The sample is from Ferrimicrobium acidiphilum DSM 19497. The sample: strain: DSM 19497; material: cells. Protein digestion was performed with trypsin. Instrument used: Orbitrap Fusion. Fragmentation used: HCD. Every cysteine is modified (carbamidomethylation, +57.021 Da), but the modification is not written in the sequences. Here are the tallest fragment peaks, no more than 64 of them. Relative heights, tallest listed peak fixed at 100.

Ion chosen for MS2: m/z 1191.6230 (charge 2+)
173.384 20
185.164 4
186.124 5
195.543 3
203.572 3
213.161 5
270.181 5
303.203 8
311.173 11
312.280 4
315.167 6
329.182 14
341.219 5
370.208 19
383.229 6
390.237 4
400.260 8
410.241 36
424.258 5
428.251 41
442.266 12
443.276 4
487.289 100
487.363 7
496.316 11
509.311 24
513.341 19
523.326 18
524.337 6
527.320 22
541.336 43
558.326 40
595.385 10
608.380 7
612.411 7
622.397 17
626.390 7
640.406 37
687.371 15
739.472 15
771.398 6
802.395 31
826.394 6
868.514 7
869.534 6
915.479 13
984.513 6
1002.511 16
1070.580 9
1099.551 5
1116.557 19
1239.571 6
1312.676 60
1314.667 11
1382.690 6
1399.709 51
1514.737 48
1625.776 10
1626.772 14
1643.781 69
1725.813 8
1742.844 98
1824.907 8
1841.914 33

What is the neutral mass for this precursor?
Multiplying (m/z − 1.00728) by 2 gives a neutral mass of 2381.231 Da.

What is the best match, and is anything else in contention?
VLSAGLVVEDSPVNSIDEAPSGKV (prob. 99%)

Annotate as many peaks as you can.
  303.203 y3
  390.237 y4
  487.289 y5
  558.326 y6
  687.371 y7
  802.395 y8
  915.479 y9
  1002.511 y10
  1116.557 y11
  1312.676 y13
  1399.709 y14
  1514.737 y15
  1643.781 y16
  1742.844 y17
  1841.914 y18
  213.161 b2
  428.251 b5
  541.336 b6
  640.406 b7
  739.472 b8
  868.514 b9
  1070.580 b11
  1382.690 y14-NH3
  1625.776 y16-H2O
  1725.813 y17-NH3
  410.241 b5-H2O
  523.326 b6-H2O
  622.397 b7-H2O
  185.164 a2
  400.260 a5
  513.341 a6
  612.411 a7
  186.124 int GK
  270.181 int GLV
  311.173 int PVN
  315.167 int NSI
  329.182 int LSAG
  341.219 int AGLV
  370.208 int PSGK
  1626.772 y16-H2O iso1

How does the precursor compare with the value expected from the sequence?
With a calculated m/z of 1191.6236, the error comes to -0.5 ppm.